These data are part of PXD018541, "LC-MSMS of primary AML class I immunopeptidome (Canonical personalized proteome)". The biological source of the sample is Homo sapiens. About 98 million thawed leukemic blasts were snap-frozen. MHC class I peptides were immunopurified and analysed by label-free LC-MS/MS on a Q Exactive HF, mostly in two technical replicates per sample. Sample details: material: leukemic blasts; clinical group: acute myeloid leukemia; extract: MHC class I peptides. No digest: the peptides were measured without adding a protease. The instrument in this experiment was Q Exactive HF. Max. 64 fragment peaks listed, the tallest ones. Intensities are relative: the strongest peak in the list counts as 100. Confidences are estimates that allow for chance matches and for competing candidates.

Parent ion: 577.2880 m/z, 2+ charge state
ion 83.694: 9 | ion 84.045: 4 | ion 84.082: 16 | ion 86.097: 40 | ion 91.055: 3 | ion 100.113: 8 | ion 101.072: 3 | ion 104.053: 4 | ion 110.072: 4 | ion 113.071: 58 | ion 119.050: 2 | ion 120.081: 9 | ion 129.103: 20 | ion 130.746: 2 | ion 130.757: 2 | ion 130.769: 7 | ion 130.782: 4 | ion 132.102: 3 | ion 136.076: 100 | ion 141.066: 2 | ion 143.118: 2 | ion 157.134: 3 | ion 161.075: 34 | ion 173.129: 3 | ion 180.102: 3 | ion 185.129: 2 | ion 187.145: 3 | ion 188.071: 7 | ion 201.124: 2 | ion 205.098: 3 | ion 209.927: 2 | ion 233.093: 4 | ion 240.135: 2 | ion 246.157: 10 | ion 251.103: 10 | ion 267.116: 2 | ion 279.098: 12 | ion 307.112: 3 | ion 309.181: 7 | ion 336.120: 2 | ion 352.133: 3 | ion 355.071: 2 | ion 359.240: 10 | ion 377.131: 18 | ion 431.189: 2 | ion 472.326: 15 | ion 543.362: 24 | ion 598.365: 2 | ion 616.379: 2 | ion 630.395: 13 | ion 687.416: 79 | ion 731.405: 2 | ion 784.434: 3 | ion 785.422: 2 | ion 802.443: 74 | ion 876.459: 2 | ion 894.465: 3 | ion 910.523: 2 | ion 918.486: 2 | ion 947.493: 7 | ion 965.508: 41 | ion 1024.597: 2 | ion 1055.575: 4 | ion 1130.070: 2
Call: GMYDGSALIRA
P(correct): 0.99
Alternatives: none close
Elemental formula: C49H80N14O16S
Theoretical neutral mass: 1152.5597 Da
Precursor mass error: +1.5 ppm
Share of listed intensity explained: 67%
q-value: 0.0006
Protein match: Chromodomain-helicase-DNA-binding protein 4 (CHD4, Q14839)
Location: 1038-1048
Taxon: Homo sapiens
Neutral mass: 1152.561 Da
Order not shown by the fragments: G1-M2, R10-A11
Annotated peaks:
86.097  imm(L/I)
104.053  imm(M)
136.076  imm(Y)
157.134  int. AL-CO
161.075  a2
185.129  int. AL
246.157  y2
251.103  int. YD-CO
279.098  int. YD
336.120  int. YDG
352.133  b3
359.240  y3
472.326  y4
543.362  y5
630.395  y6
687.416  y7
784.434  y8-H2O
785.422  y8-NH3
802.443  y8
947.493  y9-H2O
965.508  y9